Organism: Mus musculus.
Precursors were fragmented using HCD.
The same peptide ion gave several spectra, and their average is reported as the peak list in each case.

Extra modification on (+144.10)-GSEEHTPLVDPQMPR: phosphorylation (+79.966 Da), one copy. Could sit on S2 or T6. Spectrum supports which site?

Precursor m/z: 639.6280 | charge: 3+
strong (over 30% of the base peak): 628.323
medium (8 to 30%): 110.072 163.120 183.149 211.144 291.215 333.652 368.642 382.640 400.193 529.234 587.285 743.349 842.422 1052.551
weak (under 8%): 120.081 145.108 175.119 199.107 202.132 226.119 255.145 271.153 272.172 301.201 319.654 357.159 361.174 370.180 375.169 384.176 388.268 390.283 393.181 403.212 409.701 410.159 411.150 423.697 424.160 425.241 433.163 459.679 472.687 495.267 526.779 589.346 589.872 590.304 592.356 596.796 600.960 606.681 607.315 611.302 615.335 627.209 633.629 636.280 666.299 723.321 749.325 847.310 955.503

For b5++ at 382.640 and b4 at 627.209, S2 gives a match and placement on T6 gives none. Site: S2. Peptide: (+144.10)-GS(+79.97)EEHTPLVDPQMPR.

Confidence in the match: almost certain
Annotated peaks: 628.32 [y5], 110.07 [immonium H], 382.64 [b5++], 1052.55 [y9], 183.15 [int PL-CO], 211.14 [int PL], 529.23 [b4-H3PO4], 842.42 [y7], 743.35 [y6], 333.65 [b5-H3PO4++], 400.19 [b3-H3PO4], 749.33 [b12-NH3++], 145.11 [tag ion], 384.18 [b6-H3PO4++], 627.21 [b4], 433.16 [b6++], 226.12 [int PQ], 425.24 [int PLVD], 175.12 [y1], 272.17 [y2], 666.30 [b5-H3PO4], 955.50 [y8], 271.15 [b2-H3PO4], 255.15 [y2-NH3], 202.13 [b1], 472.69 [b7-H2O++], 424.16 [b6-H2O++], 636.28 [b10-H2O++], 633.63 [prec-H2O+++], 847.31 [b6-H2O], 403.21 [y3], 526.78 [y9++], 357.16 [int PQM], 611.30 [y5-NH3], 199.11 [int TP]